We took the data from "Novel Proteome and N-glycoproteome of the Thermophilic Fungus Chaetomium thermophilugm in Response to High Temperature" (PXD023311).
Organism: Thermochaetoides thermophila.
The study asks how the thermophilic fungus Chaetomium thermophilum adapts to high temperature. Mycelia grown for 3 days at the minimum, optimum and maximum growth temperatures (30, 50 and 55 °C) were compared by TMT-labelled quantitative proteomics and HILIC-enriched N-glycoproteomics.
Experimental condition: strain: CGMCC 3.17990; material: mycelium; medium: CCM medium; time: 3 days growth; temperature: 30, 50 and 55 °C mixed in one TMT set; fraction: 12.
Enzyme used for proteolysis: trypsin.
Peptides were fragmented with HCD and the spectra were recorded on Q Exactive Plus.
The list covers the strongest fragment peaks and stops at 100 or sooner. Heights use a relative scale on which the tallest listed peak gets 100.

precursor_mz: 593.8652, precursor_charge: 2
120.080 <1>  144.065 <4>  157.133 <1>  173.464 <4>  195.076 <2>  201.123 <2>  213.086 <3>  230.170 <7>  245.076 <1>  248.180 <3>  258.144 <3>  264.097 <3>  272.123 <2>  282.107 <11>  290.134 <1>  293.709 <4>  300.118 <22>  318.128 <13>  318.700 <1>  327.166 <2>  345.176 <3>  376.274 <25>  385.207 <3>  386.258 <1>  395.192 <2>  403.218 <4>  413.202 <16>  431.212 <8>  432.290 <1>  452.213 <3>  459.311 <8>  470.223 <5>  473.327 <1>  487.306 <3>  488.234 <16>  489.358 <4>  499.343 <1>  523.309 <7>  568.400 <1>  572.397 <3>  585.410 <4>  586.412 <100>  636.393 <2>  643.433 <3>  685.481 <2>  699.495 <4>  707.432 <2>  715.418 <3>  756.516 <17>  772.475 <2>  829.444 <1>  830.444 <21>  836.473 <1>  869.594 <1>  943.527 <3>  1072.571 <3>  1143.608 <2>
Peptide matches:
#1 [+42.0106]-TSSIGIPIK[+229.1629]: 99%
Chemical formula: C51[13C]4H96N11[15N]O16
Precursor error: -1.1 ppm
Backbone bonds with an ion: 7 of 8
Protein match: Small nuclear ribonucleoprotein Sm D3 (CTHT_0065260, G0SG70)
Residues: 2-10
Protein's organism: Chaetomium thermophilum
Peak identities: [(376.274, "y1"), (489.358, "y2"), (586.412, "y3"), (699.495, "y4"), (756.516, "y5"), (869.594, "y6"), (144.065, "b1"), (318.128, "b3"), (431.212, "b4"), (488.234, "b5"), (568.400, "y3-H2O"), (213.086, "b2-H2O"), (300.118, "b3-H2O"), (413.202, "b4-H2O"), (470.223, "b5-H2O"), (290.134, "a3"), (403.218, "a4"), (201.123, "SI internal"), (258.144, "SIG internal"), (345.176, "SSIG internal"), (230.170, "whole tag")]